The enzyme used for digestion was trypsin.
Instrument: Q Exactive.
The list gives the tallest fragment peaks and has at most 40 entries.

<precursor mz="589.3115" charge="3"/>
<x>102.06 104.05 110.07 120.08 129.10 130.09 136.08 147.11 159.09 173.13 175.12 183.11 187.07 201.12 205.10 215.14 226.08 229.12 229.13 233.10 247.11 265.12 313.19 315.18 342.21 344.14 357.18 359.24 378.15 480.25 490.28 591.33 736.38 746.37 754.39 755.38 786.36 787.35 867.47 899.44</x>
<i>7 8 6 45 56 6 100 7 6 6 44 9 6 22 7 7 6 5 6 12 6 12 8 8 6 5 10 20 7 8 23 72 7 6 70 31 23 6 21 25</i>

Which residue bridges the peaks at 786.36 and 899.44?
Subtraction gives 113.08, which matches the residue mass of leucine or isoleucine (L/I) (113.08).

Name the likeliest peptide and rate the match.
LDDAKENLLYTMLAR (confident)

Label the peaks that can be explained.
102.06 → imm(E)
104.05 → imm(M)
136.08 → imm(Y)
175.12 → y1
187.07 → internal-DA
201.12 → a2
205.10 → internal-TM-CO
229.12 → b2
229.13 → y2-NH3
233.10 → internal-TM
247.11 → internal-YT-H2O
265.12 → internal-YT
342.21 → y3-NH3
344.14 → b3
357.18 → internal-ENL
359.24 → y3
490.28 → y4
591.33 → y5
736.38 → y6-H2O
754.39 → y6
786.36 → b7
867.47 → y7
899.44 → b8

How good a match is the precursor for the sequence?
By calculation the m/z is 589.3100, which means an error of +2.6 ppm.

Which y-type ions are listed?
y1, y3, y4, y5, y6 and y7.

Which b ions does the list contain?
b2, b3, b7 and b8.